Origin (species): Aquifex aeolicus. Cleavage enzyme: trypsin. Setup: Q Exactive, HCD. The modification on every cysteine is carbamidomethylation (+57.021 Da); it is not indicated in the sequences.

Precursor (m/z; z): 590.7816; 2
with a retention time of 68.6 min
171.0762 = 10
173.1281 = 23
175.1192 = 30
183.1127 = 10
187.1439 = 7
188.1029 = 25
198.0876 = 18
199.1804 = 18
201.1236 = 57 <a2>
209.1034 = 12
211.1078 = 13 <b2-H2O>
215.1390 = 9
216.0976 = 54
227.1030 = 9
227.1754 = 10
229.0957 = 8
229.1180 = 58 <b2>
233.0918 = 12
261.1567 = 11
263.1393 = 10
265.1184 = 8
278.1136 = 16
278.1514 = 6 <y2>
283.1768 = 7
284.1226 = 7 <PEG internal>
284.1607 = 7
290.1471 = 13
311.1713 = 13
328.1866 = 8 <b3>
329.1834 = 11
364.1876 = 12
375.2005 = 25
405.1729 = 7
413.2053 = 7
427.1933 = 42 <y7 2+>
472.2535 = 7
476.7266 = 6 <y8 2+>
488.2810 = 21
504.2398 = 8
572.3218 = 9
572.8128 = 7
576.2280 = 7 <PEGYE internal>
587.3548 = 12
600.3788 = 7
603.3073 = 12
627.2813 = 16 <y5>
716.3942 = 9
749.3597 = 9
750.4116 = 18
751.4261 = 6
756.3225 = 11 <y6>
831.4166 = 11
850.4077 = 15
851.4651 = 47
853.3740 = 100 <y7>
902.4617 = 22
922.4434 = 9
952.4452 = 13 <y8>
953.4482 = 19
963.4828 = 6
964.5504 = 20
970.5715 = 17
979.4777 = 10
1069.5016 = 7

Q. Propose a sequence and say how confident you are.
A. EVVPEGYEMK
Confidence: 0.99
Likely co-fragmented peptide: NTITYVINNK/2 at m/z 590.32, with b2 216.0976, y2 261.1567, b3 329.1834, y3 375.2005, y4 488.2810, y5 587.3548, y6 750.4116, y7 851.4651, y8 964.5504